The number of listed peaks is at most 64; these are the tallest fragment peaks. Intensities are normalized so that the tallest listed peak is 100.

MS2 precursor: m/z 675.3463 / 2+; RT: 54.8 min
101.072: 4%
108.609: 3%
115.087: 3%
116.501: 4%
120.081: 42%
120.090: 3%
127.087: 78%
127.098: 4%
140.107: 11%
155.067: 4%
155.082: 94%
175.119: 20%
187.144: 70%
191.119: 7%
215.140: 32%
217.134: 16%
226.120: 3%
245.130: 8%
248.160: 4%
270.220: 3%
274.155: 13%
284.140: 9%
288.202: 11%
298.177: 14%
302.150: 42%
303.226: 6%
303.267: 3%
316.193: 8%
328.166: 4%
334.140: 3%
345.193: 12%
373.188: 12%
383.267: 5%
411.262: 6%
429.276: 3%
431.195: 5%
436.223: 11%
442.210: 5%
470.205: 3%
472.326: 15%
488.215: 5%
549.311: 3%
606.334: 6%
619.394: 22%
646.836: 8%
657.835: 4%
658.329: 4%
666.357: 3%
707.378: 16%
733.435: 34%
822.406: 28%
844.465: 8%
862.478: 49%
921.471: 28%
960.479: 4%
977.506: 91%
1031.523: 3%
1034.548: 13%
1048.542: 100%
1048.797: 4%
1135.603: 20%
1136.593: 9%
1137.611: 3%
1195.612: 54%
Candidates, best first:
#1 GPFADENFK[Propionyl]LR | probable, 90%
Chemical formula: C62H92N16O18; Theoretical neutral mass: 1348.6776 Da; Error: +0.4 ppm; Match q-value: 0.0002; Protein: Peptidyl-prolyl cis-trans isomerase H (PPIH, O43447); Precursor neutral mass: 1348.678 Da; Order not fixed by the main ion series: none
Peak annotations: 120.081: imm. F | 127.087: a2 | 155.082: b2 | 175.119: y1 | 217.134: PF-CO internal | 245.130: PF internal | 274.155: a3 | 284.140: b3-H2O | 288.202: y2 | 302.150: b3 | 334.140: FAD internal | 345.193: a4 | 373.188: b4 | 431.195: PFAD internal | 470.205: b5-H2O | 472.326: y3 | 488.215: b5 | 619.394: y4 | 646.836: y10 2+ | 733.435: y5 | 844.465: y6-H2O | 862.478: y6 | 960.479: y7-NH3 | 977.506: y7 | 1031.523: y8-NH3 | 1048.542: y8 | 1195.612: y9

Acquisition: Taxon: Homo sapiens. The sample: strain: U2OS; material: cells (histone gel bands from total extract). The protein sample was treated with trypsin for digestion. The fragmentation method was HCD, and the measurements were made on Q Exactive HF.